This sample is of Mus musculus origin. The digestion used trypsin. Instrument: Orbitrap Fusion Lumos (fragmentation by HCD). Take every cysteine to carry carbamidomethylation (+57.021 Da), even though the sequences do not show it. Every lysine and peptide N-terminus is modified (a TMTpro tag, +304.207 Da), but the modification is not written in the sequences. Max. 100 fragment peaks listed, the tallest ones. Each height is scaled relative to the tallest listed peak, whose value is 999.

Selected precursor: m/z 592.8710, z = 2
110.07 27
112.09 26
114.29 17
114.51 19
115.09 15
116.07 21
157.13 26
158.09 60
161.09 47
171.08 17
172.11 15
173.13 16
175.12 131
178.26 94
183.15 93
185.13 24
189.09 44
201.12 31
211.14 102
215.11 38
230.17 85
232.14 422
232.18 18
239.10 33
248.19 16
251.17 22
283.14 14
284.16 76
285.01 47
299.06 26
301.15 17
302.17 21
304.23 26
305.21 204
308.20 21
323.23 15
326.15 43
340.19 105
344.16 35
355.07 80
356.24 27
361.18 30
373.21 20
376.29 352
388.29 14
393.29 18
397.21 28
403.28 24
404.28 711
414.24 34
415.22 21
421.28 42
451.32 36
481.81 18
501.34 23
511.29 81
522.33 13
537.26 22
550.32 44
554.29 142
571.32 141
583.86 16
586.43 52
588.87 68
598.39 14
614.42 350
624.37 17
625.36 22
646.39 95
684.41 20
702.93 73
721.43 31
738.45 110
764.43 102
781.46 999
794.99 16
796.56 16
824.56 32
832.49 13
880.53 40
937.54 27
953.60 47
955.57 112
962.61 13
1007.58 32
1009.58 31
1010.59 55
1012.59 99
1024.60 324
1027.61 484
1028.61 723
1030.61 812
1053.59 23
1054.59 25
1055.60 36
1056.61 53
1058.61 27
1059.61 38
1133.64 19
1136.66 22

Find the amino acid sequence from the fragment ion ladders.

For the precursor at m/z 592.8710 in charge state 2+, the neutral mass is 1183.727 Da.

In the y series, reading runs from the C-terminus and begins at water plus a proton (19.018):
y1 175.12: +156.10 = R
y2 232.14: +57.02 = G
y3 361.18: +129.04 = E
y5 571.32: +210.14 = possibly L/I + P
y6 684.41: +113.09 = L/I
y7 781.46: +97.05 = P
Spacing between the final y ion and MH+: 403.27 = V with the terminal +304.21

The b ions, taken from the N-terminus, build up from a proton (1.007):
b1 404.28: +403.27 = V with the terminal +304.21
b2 501.34: +97.06 = P
b3 614.42: +113.08 = L/I
b5 824.56: +210.14 = possibly L/I + P
b6 953.60: +129.04 = E
From the final b ion to the whole peptide (MH+ minus water): 213.12 = possibly G + R, or N + V

Together the steps give VPL[210.14 Da]EGR, with each open stretch written as its mass. Mass does not tell L from I, so L stands for either.

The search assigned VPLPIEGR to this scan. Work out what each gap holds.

210.14 Da is PI, whose residues add up to 210.137.
Its calculated mass is 1183.725 Da, and the precursor gives 1183.727.

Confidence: firm
Interpreted peaks:
| m/z | ion |
|---|---|
| 175.12 | y1 |
| 232.14 | y2 |
| 361.18 | y3 |
| 571.32 | y5 |
| 684.41 | y6 |
| 781.46 | y7 |
| 404.28 | b1 |
| 501.34 | b2 |
| 614.42 | b3 |
| 824.56 | b5 |
| 953.60 | b6 |
| 158.09 | y1-NH3 |
| 215.11 | y2-NH3 |
| 344.16 | y3-NH3 |
| 554.29 | y5-NH3 |
| 764.43 | y7-NH3 |
| 376.29 | a1 |
| 586.43 | a3 |
| 796.56 | a5 |
| 583.86 | p-H2O²⁺ |
| 183.15 | internal PL-CO |
| 211.14 | internal PL |
| 308.20 | internal PLP |
| 340.19 | internal PIE |
| 397.21 | internal PIEG |
| 421.28 | internal PLPI |
| 550.32 | internal PLPIE |
| 112.09 | imm(R-NH3) |
| 305.21 | cleaved tag |